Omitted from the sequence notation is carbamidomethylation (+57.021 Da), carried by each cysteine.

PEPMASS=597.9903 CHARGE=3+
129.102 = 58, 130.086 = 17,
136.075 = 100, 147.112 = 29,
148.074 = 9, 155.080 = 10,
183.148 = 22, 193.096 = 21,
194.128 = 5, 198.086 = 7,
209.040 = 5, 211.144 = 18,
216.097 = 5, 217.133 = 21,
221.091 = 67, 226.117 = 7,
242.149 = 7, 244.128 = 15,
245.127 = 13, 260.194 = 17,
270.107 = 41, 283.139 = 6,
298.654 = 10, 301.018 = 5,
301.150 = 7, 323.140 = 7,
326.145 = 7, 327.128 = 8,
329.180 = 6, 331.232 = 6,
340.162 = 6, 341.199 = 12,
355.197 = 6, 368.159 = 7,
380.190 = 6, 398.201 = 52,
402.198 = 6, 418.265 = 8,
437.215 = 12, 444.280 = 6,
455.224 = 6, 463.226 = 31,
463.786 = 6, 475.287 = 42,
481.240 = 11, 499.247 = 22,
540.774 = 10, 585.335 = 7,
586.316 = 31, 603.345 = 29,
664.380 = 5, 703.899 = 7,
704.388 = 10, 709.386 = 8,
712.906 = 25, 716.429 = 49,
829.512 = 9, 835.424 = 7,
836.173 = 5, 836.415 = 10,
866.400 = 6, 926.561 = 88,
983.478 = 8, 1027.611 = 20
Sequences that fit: {"YGFPGDKTPIIQGSALK": 0.99}
Mods: none
Elemental formula: C83H130N20O24
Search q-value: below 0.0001
Source protein: Elongation factor Tu (tufB, A0A0K2G9S8)
Location: 166-182
Measured neutral mass: 1790.949 Da
Order not shown by the fragments: Y1-G2, G5-K7
Peak assignments:
129.102 = 58 (y(1)-H2O), 130.086 = 17 (y(1)-NH3),
136.075 = 100 (imm Y), 147.112 = 29 (y(1)),
148.074 = 9 (unassigned), 155.080 = 10 (int PG),
183.148 = 22 (int PI-CO), 193.096 = 21 (a(2)),
194.128 = 5 (unassigned), 198.086 = 7 (int GSA-H2O),
209.040 = 5 (unassigned), 211.144 = 18 (int PI),
216.097 = 5 (int GSA), 217.133 = 21 (int FP-CO),
221.091 = 67 (b(2)), 226.117 = 7 (unassigned),
242.149 = 7 (int IQ), 244.128 = 15 (int DK),
245.127 = 13 (int FP), 260.194 = 17 (y(2)),
270.107 = 41 (int PGD), 283.139 = 6 (unassigned),
298.654 = 10 (unassigned), 301.018 = 5 (unassigned),
301.150 = 7 (int GDK), 323.140 = 7 (unassigned),
326.145 = 7 (unassigned), 327.128 = 8 (unassigned),
329.180 = 6 (int GSAL), 331.232 = 6 (y(3)),
340.162 = 6 (a(3)), 341.199 = 12 (unassigned),
355.197 = 6 (unassigned), 368.159 = 7 (b(3)),
380.190 = 6 (unassigned), 398.201 = 52 (int PGDK),
402.198 = 6 (int GDKT), 418.265 = 8 (y(4)),
437.215 = 12 (unassigned), 444.280 = 6 (unassigned),
455.224 = 6 (unassigned), 463.226 = 31 (unassigned),
463.786 = 6 (y(9)²⁺), 475.287 = 42 (y(5)),
481.240 = 11 (unassigned), 499.247 = 22 (int PGDKT),
540.774 = 10 (unassigned), 585.335 = 7 (y(6)-H2O),
586.316 = 31 (y(6)-NH3), 603.345 = 29 (y(6)),
664.380 = 5 (y(13)²⁺), 703.899 = 7 (y(14)-H2O²⁺),
704.388 = 10 (y(14)-NH3²⁺), 709.386 = 8 (unassigned),
712.906 = 25 (y(14)²⁺), 716.429 = 49 (y(7)),
829.512 = 9 (y(8)), 835.424 = 7 (unassigned),
836.173 = 5 (unassigned), 836.415 = 10 (unassigned),
866.400 = 6 (b(8)), 926.561 = 88 (y(9)),
983.478 = 8 (unassigned), 1027.611 = 20 (y(10))

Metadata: The origin of the sample is Nitrospira moscoviensis. Sample conditions: run type: fraction series; strain: M-1; genome: NZ_CP011801.1; material: cells; medium: NOB mineral salts medium with nitrite; setting: membrane bioreactor, steady state; extract: soluble protein fraction, high pH reversed-phase fractionated; fraction: high pH fraction 8. The protease used was trypsin. Instrument | Q Exactive.